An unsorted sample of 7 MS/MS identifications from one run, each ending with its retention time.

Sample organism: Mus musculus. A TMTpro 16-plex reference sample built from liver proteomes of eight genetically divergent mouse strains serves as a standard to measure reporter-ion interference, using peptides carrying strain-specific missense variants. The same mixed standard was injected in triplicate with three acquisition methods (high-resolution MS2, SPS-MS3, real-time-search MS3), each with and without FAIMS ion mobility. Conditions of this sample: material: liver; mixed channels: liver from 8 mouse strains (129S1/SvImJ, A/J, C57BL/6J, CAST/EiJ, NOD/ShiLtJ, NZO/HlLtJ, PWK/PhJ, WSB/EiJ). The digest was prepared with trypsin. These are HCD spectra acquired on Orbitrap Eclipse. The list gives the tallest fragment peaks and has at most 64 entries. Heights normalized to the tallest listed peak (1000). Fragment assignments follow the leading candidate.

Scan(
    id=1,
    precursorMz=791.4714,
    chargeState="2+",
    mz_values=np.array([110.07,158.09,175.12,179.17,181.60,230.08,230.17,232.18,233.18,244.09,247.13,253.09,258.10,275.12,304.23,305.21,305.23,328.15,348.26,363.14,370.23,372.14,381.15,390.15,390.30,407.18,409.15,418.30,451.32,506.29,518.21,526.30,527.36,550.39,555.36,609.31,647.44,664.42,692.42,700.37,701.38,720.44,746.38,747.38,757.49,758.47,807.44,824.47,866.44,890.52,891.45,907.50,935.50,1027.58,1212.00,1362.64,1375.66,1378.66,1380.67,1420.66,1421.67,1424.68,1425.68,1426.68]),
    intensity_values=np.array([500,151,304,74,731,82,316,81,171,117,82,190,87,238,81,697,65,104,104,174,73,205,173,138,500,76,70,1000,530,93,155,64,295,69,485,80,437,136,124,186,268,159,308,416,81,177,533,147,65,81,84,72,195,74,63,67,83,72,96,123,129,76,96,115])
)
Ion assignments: 451.32 (y1), 550.39 (y2), 647.44 (y3), 890.52 (y5), 1027.58 (y6), 418.30 (b1), 555.36 (b2), 692.42 (b3), 807.44 (b4), 935.50 (b5), 757.49 (y4-H2O), 758.47 (y4-NH3), 390.30 (a1), 527.36 (a2), 664.42 (a3), 907.50 (a5), 244.09 (internal-DQ), 247.13 (internal-HH-CO), 253.09 (internal-HD), 275.12 (internal-HH), 381.15 (internal-HDQ), 390.15 (internal-HHD), 518.21 (internal-HHDQ), 110.07 (immonium H), 305.21 (tag ion)
Peptide call: (tmtpro)-IHHDQPVK(tmtpro) - confident, 99%
Retention time: 11.9 min

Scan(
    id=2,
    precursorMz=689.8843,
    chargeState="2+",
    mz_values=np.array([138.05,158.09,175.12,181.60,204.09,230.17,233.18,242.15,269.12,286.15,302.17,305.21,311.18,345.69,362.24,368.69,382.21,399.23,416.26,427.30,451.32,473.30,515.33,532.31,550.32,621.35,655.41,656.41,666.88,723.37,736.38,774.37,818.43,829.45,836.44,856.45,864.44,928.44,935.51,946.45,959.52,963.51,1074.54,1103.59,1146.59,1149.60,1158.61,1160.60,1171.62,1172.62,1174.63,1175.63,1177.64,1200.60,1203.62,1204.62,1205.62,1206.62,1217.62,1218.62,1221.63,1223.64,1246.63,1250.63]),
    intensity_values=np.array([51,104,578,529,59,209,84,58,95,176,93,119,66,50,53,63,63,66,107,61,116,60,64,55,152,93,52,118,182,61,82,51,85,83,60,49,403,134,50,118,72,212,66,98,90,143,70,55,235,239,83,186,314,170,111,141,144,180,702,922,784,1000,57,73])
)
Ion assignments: 175.12 (y1), 416.26 (y3), 515.33 (y4), 829.45 (y7), 362.24 (b1), 550.32 (b3), 621.35 (b4), 736.38 (b5), 864.44 (b6), 963.51 (b7), 158.09 (y1-NH3), 286.15 (y2-NH3), 399.23 (y3-NH3), 532.31 (b3-H2O), 836.44 (a6), 935.51 (a7), 305.21 (tag ion)
Peptide call: (tmtpro)-GSTAS(fo)QVLQR - fairly confident, 90%
Retention time: 25.1 min

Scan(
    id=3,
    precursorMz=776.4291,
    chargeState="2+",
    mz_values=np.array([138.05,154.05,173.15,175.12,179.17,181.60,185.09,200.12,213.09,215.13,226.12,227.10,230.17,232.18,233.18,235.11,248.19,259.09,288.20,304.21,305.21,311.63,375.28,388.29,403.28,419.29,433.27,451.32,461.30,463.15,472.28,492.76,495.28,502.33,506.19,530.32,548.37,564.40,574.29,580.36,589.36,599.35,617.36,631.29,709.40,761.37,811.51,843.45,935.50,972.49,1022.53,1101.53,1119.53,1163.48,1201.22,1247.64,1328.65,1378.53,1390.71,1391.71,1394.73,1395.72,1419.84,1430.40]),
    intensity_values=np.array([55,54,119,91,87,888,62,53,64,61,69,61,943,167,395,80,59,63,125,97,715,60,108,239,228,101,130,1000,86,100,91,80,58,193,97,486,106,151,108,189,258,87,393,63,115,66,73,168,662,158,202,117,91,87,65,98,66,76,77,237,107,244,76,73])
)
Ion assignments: 451.32 (y1), 580.36 (y2), 709.40 (y3), 935.50 (y5), 1022.53 (y6), 530.32 (b2), 617.36 (b3), 843.45 (b5), 972.49 (b6), 1101.53 (b7), 599.35 (b3-H2O), 502.33 (a2), 589.36 (a3), 305.21 (tag ion)
Peptide call: (tmtpro)-PQSPEEEK(tmtpro) - fairly confident, 95%
Retention time: 18.0 min

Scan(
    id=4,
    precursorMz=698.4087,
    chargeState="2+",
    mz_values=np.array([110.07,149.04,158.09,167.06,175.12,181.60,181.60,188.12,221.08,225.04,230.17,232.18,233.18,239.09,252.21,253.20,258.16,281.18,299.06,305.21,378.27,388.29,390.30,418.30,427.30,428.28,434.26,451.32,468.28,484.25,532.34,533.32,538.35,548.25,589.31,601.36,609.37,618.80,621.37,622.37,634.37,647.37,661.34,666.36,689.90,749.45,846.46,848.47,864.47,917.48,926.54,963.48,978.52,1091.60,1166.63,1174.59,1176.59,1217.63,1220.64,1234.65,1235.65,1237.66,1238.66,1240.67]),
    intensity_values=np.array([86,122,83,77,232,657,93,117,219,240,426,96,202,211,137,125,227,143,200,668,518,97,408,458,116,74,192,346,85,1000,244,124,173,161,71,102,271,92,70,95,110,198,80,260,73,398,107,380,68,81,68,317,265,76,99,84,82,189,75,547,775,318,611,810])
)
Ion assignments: 451.32 (y1), 538.35 (y2), 749.45 (y4), 864.47 (y5), 978.52 (y6), 418.30 (b1), 532.34 (b2), 647.37 (b3), 846.46 (y5-H2O), 390.30 (a1), 689.90 (precursor-NH3^2), 305.21 (tag ion)
Peptide call: (tmtpro)-INS(fo)PNSK(tmtpro) - fairly confident, 90%
Retention time: 28.5 min

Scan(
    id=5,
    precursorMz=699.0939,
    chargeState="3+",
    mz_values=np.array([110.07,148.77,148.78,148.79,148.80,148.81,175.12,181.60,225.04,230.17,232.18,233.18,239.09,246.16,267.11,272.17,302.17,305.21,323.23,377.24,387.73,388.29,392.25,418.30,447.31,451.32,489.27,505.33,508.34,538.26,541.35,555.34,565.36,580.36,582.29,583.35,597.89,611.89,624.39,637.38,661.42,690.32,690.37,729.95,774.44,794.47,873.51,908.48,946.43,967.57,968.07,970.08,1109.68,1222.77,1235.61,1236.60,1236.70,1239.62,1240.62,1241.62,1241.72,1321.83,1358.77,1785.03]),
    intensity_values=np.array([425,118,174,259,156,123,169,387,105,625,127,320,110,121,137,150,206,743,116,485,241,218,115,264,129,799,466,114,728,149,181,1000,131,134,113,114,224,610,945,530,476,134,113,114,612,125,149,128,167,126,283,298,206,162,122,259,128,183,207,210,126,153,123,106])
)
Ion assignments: 451.32 (y1), 508.34 (y2), 637.38 (y3), 774.44 (y4), 387.73 (y4^2), 873.51 (y5), 447.31 (b3^2), 1109.68 (b5), 555.34 (b5^2), 1222.77 (b6), 611.89 (b6^2), 1321.83 (b7), 661.42 (b7^2), 729.95 (b8^2), 794.47 (b9^2), 110.07 (immonium H), 305.21 (tag ion)
Peptide call: (tmtpro)-K(tmtpro)GVSEIVHEGK(tmtpro) - confident, 99%
Retention time: 48.8 min

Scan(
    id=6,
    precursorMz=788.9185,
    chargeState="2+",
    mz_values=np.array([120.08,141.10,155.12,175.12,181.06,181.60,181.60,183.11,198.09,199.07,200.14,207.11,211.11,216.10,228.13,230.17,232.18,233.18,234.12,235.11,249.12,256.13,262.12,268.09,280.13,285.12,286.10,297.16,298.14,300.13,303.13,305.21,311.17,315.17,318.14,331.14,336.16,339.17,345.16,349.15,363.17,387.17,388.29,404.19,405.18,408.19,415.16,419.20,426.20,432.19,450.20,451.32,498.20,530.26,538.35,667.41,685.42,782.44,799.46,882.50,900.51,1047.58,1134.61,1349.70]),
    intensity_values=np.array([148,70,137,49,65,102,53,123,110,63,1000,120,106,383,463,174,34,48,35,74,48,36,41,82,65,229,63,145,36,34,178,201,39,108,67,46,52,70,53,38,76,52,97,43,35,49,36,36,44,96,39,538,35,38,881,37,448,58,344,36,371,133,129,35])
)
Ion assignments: 451.32 (y1), 538.35 (y2), 685.42 (y3), 799.46 (y4), 900.51 (y5), 1047.58 (y6), 1134.61 (y7), 1349.70 (y9), 228.13 (b2), 315.17 (b3), 530.26 (b5), 667.41 (y3-H2O), 782.44 (y4-NH3), 882.50 (y5-H2O), 211.11 (b2-NH3), 297.16 (b3-H2O), 298.14 (b3-NH3), 426.20 (b4-NH3), 200.14 (a2), 198.09 (internal-SQ-H2O), 207.11 (internal-SF-CO), 216.10 (internal-SQ), 234.12 (internal-NF-CO), 235.11 (internal-SF), 249.12 (internal-FT), 262.12 (internal-NF), 285.12 (internal-SQS-H2O), 303.13 (internal-SQS), 318.14 (internal-SFT-H2O), 331.14 (internal-NFS-H2O), 336.16 (internal-SFT), 345.16 (internal-QSF-H2O), 349.15 (internal-NFS), 363.17 (internal-QSF), 450.20 (internal-SQSF), 120.08 (immonium F), 305.21 (tag ion)
Peptide call: NISQSFTNFSK(tmtpro) - confident, 99%
Retention time: 65.6 min

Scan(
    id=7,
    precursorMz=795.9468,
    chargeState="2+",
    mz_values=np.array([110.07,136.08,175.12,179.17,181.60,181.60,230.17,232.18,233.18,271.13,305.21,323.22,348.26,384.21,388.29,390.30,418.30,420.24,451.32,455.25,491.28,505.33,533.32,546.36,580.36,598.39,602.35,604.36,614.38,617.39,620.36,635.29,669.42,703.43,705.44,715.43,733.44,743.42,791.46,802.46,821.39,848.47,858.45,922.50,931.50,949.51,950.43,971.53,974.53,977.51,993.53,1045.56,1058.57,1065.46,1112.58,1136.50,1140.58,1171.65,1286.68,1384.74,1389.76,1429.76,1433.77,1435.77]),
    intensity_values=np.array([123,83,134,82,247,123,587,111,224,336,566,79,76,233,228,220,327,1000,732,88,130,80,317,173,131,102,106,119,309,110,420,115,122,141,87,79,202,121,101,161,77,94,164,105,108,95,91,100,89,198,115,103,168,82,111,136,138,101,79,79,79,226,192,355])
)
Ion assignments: 451.32 (y1), 614.38 (y2), 743.42 (y3), 858.45 (y4), 971.53 (y5), 1058.57 (y6), 1171.65 (y7), 420.24 (b1), 533.32 (b2), 620.36 (b3), 733.44 (b4), 848.47 (b5), 977.51 (b6), 1140.58 (b7), 602.35 (b3-H2O), 715.43 (b4-H2O), 505.33 (a2), 705.44 (a4), 949.51 (a6), 1112.58 (a7), 136.08 (immonium Y), 305.21 (tag ion)
Peptide call: (tmtpro)-DISLS(fo)EYK(tmtpro) - fairly confident, 90%
Retention time: 78.9 min